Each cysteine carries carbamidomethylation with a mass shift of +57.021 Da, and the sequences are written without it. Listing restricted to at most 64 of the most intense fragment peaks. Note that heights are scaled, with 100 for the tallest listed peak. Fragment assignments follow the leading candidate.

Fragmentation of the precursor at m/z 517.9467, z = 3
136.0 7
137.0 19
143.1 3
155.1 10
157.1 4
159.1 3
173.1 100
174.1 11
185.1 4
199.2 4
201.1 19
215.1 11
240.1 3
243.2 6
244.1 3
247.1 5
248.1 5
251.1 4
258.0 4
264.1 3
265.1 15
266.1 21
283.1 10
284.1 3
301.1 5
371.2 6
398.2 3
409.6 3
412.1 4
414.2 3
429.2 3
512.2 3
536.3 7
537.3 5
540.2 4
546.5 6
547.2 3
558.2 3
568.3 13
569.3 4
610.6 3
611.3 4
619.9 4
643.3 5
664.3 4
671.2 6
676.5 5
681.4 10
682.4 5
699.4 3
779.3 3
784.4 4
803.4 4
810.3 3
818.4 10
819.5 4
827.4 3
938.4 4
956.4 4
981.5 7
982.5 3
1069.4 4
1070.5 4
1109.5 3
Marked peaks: y(1) +K(+8) = 155.1, y(2) +Q = 283.1, y(3) +D = 398.2, y(5) +GL = 568.3, y(6) +L = 681.4, y(7) +H = 818.4, y(8) +Y = 981.5, y(9) +Q = 1109.5, y(10)++ +E = 619.9, y(11)++ +L = 676.5, b(2) +SL = 201.1, b(12)++ = 699.4, y(1)-H2O = 137.0, y(2)-H2O = 265.1, y(2)-NH3 = 266.1, a(2) = 173.1, immonium Y = 136.0, y(5) M+1 = 569.3, y(6) M+1 = 682.4, y(7) M+1 = 819.5, y(8) M+1 = 982.5
Putative IDs:
1. SLLEQYHLGLDQK(+8): 99%
Modifications: a heavy SILAC label on K13 | Chemical formula: C63[13C]6H110N16[15N]2O22 | Calculated monoisotopic mass: 1550.8184 Da | Bond coverage: 10 of 12 | Neutral mass: 1550.818 Da | Order taken from the database: S1-L2, G9-L10

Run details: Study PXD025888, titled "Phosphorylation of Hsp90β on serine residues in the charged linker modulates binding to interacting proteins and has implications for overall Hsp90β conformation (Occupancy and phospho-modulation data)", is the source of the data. The sample was prepared from Homo sapiens. The instrument used was Orbitrap Fusion. Fragments were measured at unit resolution, so match them within 0.5 m/z.